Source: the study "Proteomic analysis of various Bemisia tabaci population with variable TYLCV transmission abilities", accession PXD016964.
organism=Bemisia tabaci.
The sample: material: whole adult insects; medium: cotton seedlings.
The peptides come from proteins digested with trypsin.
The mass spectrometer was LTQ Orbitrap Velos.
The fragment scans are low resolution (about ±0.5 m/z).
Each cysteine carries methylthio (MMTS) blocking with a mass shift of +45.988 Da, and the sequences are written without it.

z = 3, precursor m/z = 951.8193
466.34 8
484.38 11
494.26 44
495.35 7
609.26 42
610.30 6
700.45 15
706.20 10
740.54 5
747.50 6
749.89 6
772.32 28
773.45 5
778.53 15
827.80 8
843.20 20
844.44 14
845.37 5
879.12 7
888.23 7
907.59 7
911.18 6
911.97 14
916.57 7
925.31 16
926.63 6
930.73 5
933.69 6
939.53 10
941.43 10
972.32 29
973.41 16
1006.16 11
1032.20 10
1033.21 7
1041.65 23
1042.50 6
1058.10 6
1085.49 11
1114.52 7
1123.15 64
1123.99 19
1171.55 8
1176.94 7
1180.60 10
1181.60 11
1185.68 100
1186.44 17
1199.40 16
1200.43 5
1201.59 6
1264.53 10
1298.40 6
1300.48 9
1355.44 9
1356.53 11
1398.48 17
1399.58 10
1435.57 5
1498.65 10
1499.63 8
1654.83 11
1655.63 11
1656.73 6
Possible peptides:
* VIISAPSADAPMFVVGVNLEAYDPSYK (99%)
Mods: none
Formula: C131H201N29O40S
Monoisotopic mass: 2852.4306 Da
Mass error: +1.9 ppm
Matched intensity: 73%
Bond coverage: 16 of 26
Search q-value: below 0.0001
Protein's organism: Bemisia tabaci
Precursor neutral mass: 2852.436 Da
Stretches of unproven order: V1-I3, S4-A5, P6-A8, D9-A10, M12-F13, P24-K27
Interpreted peaks:
466.34,b5-H2O
484.38,b5
494.26,y4
495.35,y4 isotope
609.26,y5
610.30,y5 isotope
700.45,b14^2+
749.89,b15^2+
772.32,y6
773.45,y6 isotope
778.53,b16^2+
827.80,b17^2+
843.20,y7
916.57,y16^2+
925.31,b10
941.43,b19^2+
972.32,y8
973.41,y8 isotope
1006.16,b20^2+
1041.65,b21^2+
1058.10,y19^2+
1085.49,y9
1123.15,b22^2+
1171.55,b23-H2O^2+
1180.60,b23^2+
1181.60,y10-H2O
1185.68,y22^2+
1199.40,y10
1200.43,y10 isotope
1264.53,y24^2+
1298.40,y11
1300.48,b13
1355.44,y12
1498.65,b15
1499.63,b15 isotope
1654.83,b17
1655.63,b17 isotope